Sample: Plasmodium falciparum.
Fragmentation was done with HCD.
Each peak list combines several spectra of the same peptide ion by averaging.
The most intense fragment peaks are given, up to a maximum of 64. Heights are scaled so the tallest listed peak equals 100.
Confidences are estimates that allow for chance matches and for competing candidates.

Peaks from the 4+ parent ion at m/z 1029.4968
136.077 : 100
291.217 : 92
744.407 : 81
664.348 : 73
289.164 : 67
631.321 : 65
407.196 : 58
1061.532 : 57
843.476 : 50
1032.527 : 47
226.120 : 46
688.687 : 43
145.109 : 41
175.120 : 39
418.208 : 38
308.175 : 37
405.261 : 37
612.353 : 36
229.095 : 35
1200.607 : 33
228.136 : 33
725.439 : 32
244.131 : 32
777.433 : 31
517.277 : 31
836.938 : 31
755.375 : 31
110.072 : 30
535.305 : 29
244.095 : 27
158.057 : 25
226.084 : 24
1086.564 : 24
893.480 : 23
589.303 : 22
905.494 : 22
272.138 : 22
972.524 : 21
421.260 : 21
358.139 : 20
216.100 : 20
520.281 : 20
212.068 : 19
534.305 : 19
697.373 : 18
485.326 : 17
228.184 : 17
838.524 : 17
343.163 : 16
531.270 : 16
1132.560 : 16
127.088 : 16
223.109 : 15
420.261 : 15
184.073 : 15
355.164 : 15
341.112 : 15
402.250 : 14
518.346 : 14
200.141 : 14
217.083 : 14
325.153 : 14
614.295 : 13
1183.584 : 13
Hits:
- (itraq4)-YINEIQHNDK(itraq4)ELYDMSYENNLNNEVLNVENR (0.99)
Formula: C171[13C]6H272N48[15N]2O61S
Calculated mass: 4113.9582 Da
Intensity explained: 63%
Interpreted peaks:
imm H: 110.072
imm Y: 136.077
tag ion: 145.109
y1: 175.120
internal IN-CO: 200.141
internal NE-CO: 216.100
internal NE-H2O: 226.084
internal IN: 228.136
internal NN: 229.095
internal NE: 244.095
y2-NH3: 272.138
y2: 289.164
b1: 308.175
internal NEV-H2O: 325.153
internal NEV: 343.163
internal ENN: 358.139
internal K(itraq4)E: 402.250
y3: 418.208
b2: 421.260
y4: 517.277
b3: 535.305
y5-NH3: 614.295
y5: 631.321
b4: 664.348
b14^3: 688.687
y6: 744.407
b5: 777.433
b11^2: 836.938
y7: 843.476
b12^2: 893.480
b6: 905.494
y8: 972.524
b14^2: 1032.527
y9: 1086.564
b16-H2O^2: 1132.560
y10-NH3: 1183.584
y10: 1200.607